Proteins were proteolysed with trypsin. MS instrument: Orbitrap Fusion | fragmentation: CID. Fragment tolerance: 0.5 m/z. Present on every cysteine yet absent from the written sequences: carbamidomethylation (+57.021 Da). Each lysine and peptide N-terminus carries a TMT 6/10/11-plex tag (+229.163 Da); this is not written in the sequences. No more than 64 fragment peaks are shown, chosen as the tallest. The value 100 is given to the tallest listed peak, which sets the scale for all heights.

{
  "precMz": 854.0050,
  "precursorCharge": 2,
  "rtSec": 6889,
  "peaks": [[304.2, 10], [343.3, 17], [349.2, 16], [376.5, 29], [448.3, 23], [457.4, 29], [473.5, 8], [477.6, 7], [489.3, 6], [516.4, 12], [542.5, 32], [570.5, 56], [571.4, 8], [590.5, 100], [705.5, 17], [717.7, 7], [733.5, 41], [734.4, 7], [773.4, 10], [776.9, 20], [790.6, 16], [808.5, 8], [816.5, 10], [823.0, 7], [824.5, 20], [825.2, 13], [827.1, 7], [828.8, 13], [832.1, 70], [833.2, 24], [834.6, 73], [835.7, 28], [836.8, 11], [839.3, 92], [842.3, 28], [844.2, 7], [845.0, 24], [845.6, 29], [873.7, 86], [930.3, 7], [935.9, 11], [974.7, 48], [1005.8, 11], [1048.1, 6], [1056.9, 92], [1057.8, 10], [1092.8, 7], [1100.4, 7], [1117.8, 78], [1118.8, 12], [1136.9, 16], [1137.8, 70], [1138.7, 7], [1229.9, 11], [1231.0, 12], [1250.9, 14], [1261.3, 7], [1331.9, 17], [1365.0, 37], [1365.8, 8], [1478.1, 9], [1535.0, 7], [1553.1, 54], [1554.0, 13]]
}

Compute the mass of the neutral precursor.
Using (m/z − 1.00728) × 2, the mass is 1705.995 Da.

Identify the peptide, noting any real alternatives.
LNIYTPADLTK
Confidence: very strong

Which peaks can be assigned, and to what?
343.3 [b1] | 376.5 [y1] | 457.4 [b2] | 477.6 [y2] | 542.5 [a3] | 570.5 [b3] | 571.4 [b3 13C] | 590.5 [y3] | 705.5 [y4] | 733.5 [b4] | 734.4 [b4 13C] | 834.6 [b5] | 835.7 [b5 13C] | 845.0 [precursor-18(2+)] | 873.7 [y6] | 974.7 [y7] | 1117.8 [b8] | 1118.8 [b8 13C] | 1137.8 [y8] | 1138.7 [y8 13C] | 1250.9 [y9] | 1331.9 [b10] | 1365.0 [y10] | 1365.8 [y10 13C]